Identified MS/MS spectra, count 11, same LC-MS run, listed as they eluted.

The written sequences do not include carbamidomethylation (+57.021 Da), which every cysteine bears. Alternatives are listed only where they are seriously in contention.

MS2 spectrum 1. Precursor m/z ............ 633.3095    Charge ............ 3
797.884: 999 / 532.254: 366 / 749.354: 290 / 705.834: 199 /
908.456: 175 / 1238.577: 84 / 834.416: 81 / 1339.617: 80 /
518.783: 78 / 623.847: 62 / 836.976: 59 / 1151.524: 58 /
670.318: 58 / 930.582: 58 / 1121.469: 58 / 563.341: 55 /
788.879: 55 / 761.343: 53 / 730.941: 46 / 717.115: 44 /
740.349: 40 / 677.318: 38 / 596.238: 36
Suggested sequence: FGVPSATSTTDKTEEEAK
Match probability: 90%
Annotation:
ion	m/z
y7	834.416
y10	1151.524
y11	1238.577
y12	1339.617
y12 2+	670.318
y13 2+	705.834
y14 2+	749.354
y15 2+	797.884
y15 3+	532.254
y14-H2O 2+	740.349
y15-H2O 2+	788.879

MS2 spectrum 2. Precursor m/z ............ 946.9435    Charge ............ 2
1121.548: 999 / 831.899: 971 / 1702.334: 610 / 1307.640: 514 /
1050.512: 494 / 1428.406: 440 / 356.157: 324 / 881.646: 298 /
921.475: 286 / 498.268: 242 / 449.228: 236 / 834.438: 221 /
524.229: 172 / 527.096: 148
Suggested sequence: TEPEESVAESSQVATSNK
Match probability: 90%
Annotation:
ion	m/z
y8	834.438
y9	921.475
y10	1050.512
y11	1121.548
y13	1307.640
y16 2+	831.899

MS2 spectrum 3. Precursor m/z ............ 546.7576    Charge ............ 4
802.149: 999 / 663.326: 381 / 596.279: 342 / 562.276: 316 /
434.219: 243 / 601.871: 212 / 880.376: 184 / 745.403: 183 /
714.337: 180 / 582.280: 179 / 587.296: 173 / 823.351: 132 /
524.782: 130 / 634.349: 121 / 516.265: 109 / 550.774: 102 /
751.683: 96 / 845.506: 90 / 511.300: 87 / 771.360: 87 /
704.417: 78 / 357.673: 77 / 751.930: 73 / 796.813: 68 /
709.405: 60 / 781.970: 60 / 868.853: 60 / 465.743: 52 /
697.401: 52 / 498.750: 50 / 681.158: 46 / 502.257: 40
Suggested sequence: SHSVKIYDTCIGCTQCVR
Match probability: 90%
Annotation:
ion	m/z
y3	434.219
y4	562.276
y5	663.326
y6	823.351
y7	880.376
b8 2+	465.743
b9 2+	516.265
b10 2+	596.279

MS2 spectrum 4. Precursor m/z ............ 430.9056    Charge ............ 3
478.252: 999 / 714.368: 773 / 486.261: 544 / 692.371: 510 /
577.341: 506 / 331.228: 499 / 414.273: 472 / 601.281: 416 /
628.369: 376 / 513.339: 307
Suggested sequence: LKEDLDVM(ox)LAK
Match probability: 90%
Annotation:
ion	m/z
y3	331.228
y5	577.341
y6	692.371
b4	486.261
b6	714.368
y4-CH4SO	414.273
y5-CH4SO	513.339
y6-CH4SO	628.369

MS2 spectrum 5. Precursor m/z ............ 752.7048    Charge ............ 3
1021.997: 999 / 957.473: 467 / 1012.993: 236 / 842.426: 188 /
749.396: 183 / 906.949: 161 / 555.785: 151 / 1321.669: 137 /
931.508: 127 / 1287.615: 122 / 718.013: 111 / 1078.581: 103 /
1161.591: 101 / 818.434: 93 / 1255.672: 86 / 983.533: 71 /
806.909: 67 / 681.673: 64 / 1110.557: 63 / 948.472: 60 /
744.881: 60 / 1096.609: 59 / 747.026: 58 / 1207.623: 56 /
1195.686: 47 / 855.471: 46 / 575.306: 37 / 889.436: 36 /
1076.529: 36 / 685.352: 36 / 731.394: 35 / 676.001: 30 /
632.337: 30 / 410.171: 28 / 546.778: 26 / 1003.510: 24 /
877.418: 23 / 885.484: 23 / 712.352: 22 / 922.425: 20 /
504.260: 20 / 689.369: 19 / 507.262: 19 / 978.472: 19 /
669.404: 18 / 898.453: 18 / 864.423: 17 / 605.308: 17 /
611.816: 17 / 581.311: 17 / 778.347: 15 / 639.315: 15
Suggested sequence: NVETEADKFRVNGYSEIER
Match probability: 90%
Annotation:
ion	m/z
y10 2+	611.816
y11 2+	685.352
y12 2+	749.396
y13 2+	806.909
y14 2+	842.426
y15 2+	906.949
y16 2+	957.473
y17 2+	1021.997
y16-H2O 2+	948.472
y17-H2O 2+	1012.993
precursor-NH3 3+	747.026

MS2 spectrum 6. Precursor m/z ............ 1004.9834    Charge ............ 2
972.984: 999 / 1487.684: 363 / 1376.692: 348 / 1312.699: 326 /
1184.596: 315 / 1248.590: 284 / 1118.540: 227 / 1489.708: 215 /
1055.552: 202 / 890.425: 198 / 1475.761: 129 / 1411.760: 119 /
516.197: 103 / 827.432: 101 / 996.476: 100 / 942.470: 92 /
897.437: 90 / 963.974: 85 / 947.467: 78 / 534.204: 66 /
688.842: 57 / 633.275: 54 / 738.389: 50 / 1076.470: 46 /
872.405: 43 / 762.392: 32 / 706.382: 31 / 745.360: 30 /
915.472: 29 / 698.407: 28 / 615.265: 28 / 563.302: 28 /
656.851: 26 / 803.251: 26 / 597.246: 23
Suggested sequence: DTSTEVKELDEQAAAVM(ox)R
Match probability: 90%
Annotation:
ion	m/z
y5	563.302
y7	762.392
y11	1248.590
y12	1376.692
y12 2+	688.842
y13	1475.761
y13 2+	738.389
y17 2+	947.467
b5	534.204
b6	633.275
b8	890.425
b10	1118.540
y7-NH3	745.360
y9-CH4SO	942.470
y10-CH4SO	1055.552
y11-CH4SO	1184.596
y12-CH4SO	1312.699
y12-CH4SO 2+	656.851
y13-CH4SO	1411.760
y13-CH4SO 2+	706.382
y17-CH4SO 2+	915.472
b5-H2O	516.197
b6-H2O	615.265
b8-H2O	872.405
precursor-CH4SO 2+	972.984
precursor-NH3 2+	996.476

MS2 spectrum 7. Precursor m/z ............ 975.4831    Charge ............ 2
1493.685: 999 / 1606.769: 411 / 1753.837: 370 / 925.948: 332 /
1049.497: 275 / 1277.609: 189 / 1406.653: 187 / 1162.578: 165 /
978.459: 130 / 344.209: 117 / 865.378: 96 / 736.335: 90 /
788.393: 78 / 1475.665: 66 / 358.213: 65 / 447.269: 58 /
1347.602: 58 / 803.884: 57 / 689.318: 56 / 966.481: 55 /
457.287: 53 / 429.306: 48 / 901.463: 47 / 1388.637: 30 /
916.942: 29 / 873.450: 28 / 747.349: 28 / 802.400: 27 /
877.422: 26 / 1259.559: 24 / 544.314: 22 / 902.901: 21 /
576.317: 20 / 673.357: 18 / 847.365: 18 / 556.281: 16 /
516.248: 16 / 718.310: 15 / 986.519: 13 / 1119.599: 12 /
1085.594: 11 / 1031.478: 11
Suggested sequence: VPFISEDIALECEGKDK
Match probability: 99%
Annotation:
ion	m/z
y6	736.335
y7	865.378
y8	978.459
y9	1049.497
y10	1162.578
y11	1277.609
y12	1406.653
y13	1493.685
y13 2+	747.349
y14	1606.769
y14 2+	803.884
y15	1753.837
y15 2+	877.422
y16 2+	925.948
b4	457.287
b5	544.314
b6	673.357
b7	788.393
b8	901.463
b10	1085.594
y7-H2O	847.365
y9-H2O	1031.478
y9-H2O 2+	516.248
y12-H2O	1388.637
y13-H2O	1475.665
y16-H2O 2+	916.942
precursor-H2O 2+	966.481
PFI internal	358.213
PFISED internal	689.318

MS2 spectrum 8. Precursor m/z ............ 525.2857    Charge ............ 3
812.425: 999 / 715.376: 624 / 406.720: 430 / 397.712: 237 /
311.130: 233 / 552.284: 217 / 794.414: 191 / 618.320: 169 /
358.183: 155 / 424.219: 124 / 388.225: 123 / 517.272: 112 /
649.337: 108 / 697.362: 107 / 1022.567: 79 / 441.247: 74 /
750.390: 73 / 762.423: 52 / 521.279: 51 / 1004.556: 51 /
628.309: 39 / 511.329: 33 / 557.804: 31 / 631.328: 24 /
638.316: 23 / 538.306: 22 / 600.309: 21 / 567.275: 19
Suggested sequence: FYLQPLPPTEAAAR
Match probability: 99%
Annotation:
ion	m/z
y4	388.225
y5	517.272
y6	618.320
y7	715.376
y8	812.425
y8 2+	406.720
y10	1022.567
b3	424.219
b4	552.284
b5	649.337
b6	762.423
y6-H2O	600.309
y7-H2O	697.362
y8-H2O	794.414
y8-H2O 2+	397.712
y10-H2O	1004.556
b5-H2O	631.328
PPTEAA internal	567.275

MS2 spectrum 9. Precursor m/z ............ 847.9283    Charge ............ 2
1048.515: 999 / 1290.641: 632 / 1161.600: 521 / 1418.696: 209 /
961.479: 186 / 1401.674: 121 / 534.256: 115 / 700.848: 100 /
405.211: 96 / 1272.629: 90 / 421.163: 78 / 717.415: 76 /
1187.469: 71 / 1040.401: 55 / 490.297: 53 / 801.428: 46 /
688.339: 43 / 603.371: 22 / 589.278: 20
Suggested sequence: IYQEISDENLALMR
Match probability: 99%
Annotation:
ion	m/z
y5	603.371
y6	717.415
y8	961.479
y9	1048.515
y10	1161.600
y11	1290.641
y12	1418.696
b3	405.211
b4	534.256
y11-H2O	1272.629
y12-NH3	1401.674
y12-H2O 2+	700.848

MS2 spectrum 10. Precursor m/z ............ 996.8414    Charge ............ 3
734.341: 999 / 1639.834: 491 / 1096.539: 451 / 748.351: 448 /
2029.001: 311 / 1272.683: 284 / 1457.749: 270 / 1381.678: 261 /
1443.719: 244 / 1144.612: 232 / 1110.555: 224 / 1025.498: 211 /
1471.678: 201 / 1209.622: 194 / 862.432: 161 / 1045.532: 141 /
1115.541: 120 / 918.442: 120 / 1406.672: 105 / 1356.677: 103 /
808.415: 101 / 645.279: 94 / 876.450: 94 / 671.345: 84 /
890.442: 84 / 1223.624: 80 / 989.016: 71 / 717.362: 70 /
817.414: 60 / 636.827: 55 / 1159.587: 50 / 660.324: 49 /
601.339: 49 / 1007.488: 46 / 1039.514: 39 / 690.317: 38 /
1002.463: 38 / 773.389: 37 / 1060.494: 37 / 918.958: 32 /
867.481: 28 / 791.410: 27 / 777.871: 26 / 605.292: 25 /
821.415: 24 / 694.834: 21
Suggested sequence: IIGFDNTRQVQCISFIAYKPPSFTDA
Match probability: 90%
Annotation:
ion	m/z
y7	734.341
y8	862.432
y9	1025.498
y10	1096.539
y11	1209.622
y12	1356.677
y13	1443.719
y24 2+	1381.678
b6	660.324
b9	1045.532
b10	1144.612
b11	1272.683
b11 2+	636.827
b13 2+	773.389
b15 2+	890.442
y9-H2O	1007.488

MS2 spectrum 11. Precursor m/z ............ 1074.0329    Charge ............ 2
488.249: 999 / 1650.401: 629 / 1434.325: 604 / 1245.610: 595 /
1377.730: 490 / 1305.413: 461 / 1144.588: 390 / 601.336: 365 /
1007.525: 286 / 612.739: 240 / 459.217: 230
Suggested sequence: (pyro)-QAYLSQDLTNAMNILPESR
Match probability: 90%
Annotation:
ion	m/z
y4	488.249
y5	601.336
y10	1144.588
y11	1245.610
b4	459.217

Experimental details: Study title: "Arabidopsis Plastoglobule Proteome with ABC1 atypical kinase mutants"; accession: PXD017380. organism=Arabidopsis thaliana. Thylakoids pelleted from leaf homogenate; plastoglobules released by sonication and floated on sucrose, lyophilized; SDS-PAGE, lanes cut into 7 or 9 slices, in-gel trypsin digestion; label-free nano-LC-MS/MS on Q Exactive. Sample conditions: strain: Col-0; time: 2.5 weeks growth; medium: soil, 16 hour photoperiod. Proteins were subjected to digestion with trypsin. The measurements were made on Q Exactive.